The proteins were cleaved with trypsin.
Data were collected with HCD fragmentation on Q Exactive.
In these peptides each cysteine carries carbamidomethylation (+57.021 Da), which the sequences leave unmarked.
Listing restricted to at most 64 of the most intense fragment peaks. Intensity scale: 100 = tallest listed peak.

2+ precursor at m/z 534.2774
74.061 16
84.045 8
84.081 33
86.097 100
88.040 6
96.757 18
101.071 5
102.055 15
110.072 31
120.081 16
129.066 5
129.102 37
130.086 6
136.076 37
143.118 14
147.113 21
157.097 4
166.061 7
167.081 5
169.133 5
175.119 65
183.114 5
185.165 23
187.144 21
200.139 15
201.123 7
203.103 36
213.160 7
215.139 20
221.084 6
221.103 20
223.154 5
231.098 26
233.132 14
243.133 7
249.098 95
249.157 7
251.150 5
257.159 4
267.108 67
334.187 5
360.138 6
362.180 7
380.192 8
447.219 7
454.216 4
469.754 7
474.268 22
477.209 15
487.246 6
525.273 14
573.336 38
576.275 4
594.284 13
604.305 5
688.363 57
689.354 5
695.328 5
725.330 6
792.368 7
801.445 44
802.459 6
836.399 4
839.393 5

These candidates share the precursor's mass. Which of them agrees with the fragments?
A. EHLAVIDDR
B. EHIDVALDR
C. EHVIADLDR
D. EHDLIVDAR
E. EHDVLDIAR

Option B. Matched b and y ions per candidate: 7 for A, 10 for B, 5 for C, 6 for D and 7 for E.

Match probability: 99%
Marked peaks:
  86.097 Imm-L/I
  249.098 b2-H2O
  267.108 b2
  175.119 y1
  688.363 y6
  801.445 y7
  573.336 y5
  110.072 Imm-H
  474.268 y4
  477.209 b4-H2O
  102.055 a1
  525.273 parent-H2O++
  594.284 b5
  84.045 Imm-E-H2O
  380.192 b3
  362.180 b3-H2O
  447.219 b8++
  469.754 y8++
  88.040 Imm-D
  251.150 int. HI
  223.154 int. HI-CO
  576.275 b5-H2O